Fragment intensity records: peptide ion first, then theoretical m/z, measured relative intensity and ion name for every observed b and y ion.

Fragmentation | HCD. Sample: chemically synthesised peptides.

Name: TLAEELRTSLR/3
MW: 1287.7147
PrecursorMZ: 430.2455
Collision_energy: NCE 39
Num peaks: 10
175.119 35 y1
215.139 12 b2
288.203 1 y2
373.238 26 y6++
375.235 7 y3
437.759 14 y7++
476.283 17 y4
502.280 13 y8++
537.799 100 y9++
594.341 16 y10++

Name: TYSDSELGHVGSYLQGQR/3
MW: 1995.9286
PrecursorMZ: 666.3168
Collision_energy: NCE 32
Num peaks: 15
175.119 28 y1
265.118 22 b2
360.199 18 y3
488.258 14 y4
572.797 18 y10++
601.307 24 y11++
657.849 42 y12++
765.887 20 y14++
823.400 20 y15++
851.437 12 y7
866.916 100 y16++
908.458 75 y8
1007.527 46 y9
1144.586 15 y10
1201.607 24 y11

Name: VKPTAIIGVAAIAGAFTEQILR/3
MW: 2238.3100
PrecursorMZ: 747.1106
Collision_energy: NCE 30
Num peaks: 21
175.119 18 y1
288.203 14 y2
440.287 15 b9++
475.805 44 b10++
497.308 9 b5
511.324 32 b11++
529.346 10 y4
610.392 6 b6
658.388 15 y5
723.476 8 b7
759.436 30 y6
780.498 13 b8
879.566 9 b9
906.504 44 y7
907.530 19 y18++
977.541 16 y8
1021.640 41 b11
1034.563 100 y9
1105.600 53 y10
1134.724 9 b12
1218.684 10 y11

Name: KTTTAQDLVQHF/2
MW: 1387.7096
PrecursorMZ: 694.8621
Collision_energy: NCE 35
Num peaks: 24
166.086 2 y1
230.150 11 b2
303.145 100 y2
331.198 4 b3
373.688 2 b7++
430.230 2 b8++
431.204 20 y3
432.245 2 b4
479.764 1 b9++
503.282 5 b5
530.272 14 y4
612.323 9 b11++
631.341 6 b6
643.356 10 y5
746.368 15 b7
758.383 10 y6
859.452 13 b8
886.442 6 y7
957.479 10 y8
958.520 17 b9
1058.526 9 y9
1086.579 12 b10
1159.574 11 y10
1260.622 7 y11

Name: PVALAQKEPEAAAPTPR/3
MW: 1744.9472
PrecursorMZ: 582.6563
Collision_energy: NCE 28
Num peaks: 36
197.128 32 b2
235.640 12 y4++
268.166 27 b3
271.158 3 y5++
272.172 2 y2
342.195 1 y7++
373.219 1 y3
381.250 11 b4
419.245 11 b8++
452.287 7 b5
455.243 35 y9++
467.771 2 b9++
470.272 51 y4
519.764 1 y10++
532.293 8 b10++
541.309 21 y5
567.811 13 b11++
580.345 7 b6
583.812 8 y11++
603.330 15 b12++
612.346 20 y6
638.848 19 b13++
647.841 10 y12++
683.360 45 y13++
708.440 4 b7
739.902 26 y14++
775.420 100 y15++
812.426 4 y8
824.954 16 y16++
837.483 12 b8
909.479 31 y9
1038.521 8 y10
1063.578 2 b10
1134.615 2 b11
1166.616 2 y11
1276.690 1 b13

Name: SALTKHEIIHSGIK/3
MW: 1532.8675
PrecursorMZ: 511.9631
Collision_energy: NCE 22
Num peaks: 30
147.113 10 y1
159.076 29 b2
271.158 5 y5++
272.160 8 b3
317.218 2 y3
319.685 3 b6++
327.700 4 y6++
373.208 5 b4
384.206 13 b7++
404.250 8 y4
440.748 25 b8++
448.764 12 y8++
497.290 18 b9++
517.293 18 y9++
541.309 21 y5
565.819 10 b10++
581.341 12 y10++
609.336 7 b11++
631.864 61 y11++
637.846 4 b12++
638.362 6 b6
654.393 25 y6
688.406 100 y12++
694.388 31 b13++
723.925 7 y13++
767.477 5 y7
880.489 3 b8
896.520 3 y8
993.573 2 b9
1033.579 3 y9

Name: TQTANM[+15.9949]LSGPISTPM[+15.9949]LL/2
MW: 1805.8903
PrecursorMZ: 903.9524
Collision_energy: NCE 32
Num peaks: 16
230.114 10 b2
245.186 6 y2
331.161 6 b3
392.221 7 y3
402.198 3 b4
489.274 100 y4
516.241 3 b5
590.322 8 y5
663.277 7 b6
677.354 2 y6
776.361 5 b7
863.393 4 b8
887.491 3 y8
920.414 5 b9
944.512 3 y9
1130.551 6 b11